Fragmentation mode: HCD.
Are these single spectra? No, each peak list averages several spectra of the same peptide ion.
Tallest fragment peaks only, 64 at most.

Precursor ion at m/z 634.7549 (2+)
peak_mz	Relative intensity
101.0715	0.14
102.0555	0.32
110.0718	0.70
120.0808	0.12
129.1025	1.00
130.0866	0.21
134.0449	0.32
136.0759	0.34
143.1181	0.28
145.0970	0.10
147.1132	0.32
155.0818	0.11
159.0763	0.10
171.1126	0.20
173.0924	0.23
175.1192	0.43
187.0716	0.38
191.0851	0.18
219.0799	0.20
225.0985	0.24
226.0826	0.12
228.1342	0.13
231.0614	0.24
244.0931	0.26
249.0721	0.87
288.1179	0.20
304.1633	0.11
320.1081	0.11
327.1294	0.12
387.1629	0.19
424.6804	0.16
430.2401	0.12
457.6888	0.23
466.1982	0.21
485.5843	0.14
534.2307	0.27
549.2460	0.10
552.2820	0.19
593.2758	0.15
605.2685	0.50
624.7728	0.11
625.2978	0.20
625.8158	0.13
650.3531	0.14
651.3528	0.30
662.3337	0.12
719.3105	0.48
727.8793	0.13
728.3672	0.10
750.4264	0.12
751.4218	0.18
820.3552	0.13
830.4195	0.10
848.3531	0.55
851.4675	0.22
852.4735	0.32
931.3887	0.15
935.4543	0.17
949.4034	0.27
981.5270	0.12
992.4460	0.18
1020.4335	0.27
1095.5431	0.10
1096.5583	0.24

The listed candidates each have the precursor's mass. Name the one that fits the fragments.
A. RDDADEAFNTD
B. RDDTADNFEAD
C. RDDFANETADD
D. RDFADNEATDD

Answer: C
Matched b and y fragment ions: 2 for A, 2 for B, 11 for C and 7 for D.

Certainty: 99%
Fragment assignments: 102.0555 imm. E, 120.0808 imm. F, 134.0449 y1, 231.0614 y2-H2O, 249.0721 y2, 288.1179 int. TAD, 320.1081 y3, 387.1629 b3, 424.6804 b7 2+, 466.1982 b8-H2O 2+, 534.2307 b4, 605.2685 b5, 719.3105 b6, 820.3552 a7, 848.3531 b7, 931.3887 b8-H2O, 949.4034 b8, 992.4460 a9, 1020.4335 b9